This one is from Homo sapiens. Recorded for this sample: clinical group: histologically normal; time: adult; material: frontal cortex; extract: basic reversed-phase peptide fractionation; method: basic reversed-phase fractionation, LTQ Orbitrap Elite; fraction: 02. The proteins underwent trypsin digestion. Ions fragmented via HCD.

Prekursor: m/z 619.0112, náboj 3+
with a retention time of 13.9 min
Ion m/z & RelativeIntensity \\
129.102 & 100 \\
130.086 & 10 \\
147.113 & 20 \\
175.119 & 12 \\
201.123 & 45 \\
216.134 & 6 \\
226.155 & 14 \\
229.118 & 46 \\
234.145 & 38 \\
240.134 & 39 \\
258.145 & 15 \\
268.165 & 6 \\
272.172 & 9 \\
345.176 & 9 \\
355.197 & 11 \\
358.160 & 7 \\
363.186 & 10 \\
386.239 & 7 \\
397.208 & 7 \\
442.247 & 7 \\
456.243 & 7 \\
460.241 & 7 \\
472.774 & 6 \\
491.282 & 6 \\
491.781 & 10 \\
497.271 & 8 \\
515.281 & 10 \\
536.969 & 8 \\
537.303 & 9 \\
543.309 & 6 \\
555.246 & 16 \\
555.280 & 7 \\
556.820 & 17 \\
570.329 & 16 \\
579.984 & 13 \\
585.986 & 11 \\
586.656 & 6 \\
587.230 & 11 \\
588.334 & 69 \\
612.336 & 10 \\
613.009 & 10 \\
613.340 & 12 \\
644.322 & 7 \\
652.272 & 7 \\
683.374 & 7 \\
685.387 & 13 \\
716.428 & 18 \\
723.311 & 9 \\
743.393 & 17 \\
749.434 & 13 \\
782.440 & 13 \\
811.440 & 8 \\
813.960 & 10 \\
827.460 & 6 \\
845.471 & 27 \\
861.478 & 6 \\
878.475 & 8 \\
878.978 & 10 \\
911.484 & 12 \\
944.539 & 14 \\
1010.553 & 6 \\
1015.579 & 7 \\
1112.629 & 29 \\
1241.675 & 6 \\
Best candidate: VEEKKEPAVEKPKESK
Certainty: very high, 99%
Chemical formula: C81H139N21O28
Theoretical neutral mass: 1854.0098 Da
Precursor mass error: +1.0 ppm
Bonds covered: 15 of 15
Protein match: Neurofilament heavy polypeptide (NEFH, P12036)
Fragment annotation: y_1-H2O+ (129.102), y_5+ (588.334), b_2+ (229.118), a_2+ (201.123), internal-EK-H2O (240.134), y_2+ (234.145), y_10+ (1112.629), y_7+ (845.471), y_1+ (147.113), y_6+ (716.428), y_10++ (556.820), b_6+ (743.393), y_5-H2O+ (570.329), internal-EK (258.145), y_8+ (944.539), internal-KP (226.155), y_13++ (749.434), y_12++ (685.387), b_8+ (911.484), precursor-NH3+++ (613.340), y_15+++ (585.986), internal-KEP (355.197), y_11-H2O++ (612.336), internal-EEKK (515.281), y_1-NH3+ (130.086), y_3+ (363.186), y_14++ (813.960), y_15++ 13C (878.978), precursor-H2O+++ (613.009), y_3-H2O+ (345.176), b_9-NH3++ (497.271), y_15++ (878.475), b_14++ (811.440), b_3+ (358.160), b_8++ (456.243), internal-EKK (386.239), internal-EPAV (397.208), y_9+ (1015.579), y_2-H2O+ (216.134), y_11+ (1241.675), y_8++ (472.774), b_9+ (1010.553), internal-PAV (268.165), y_4+ (491.282), y_7-H2O+ (827.460)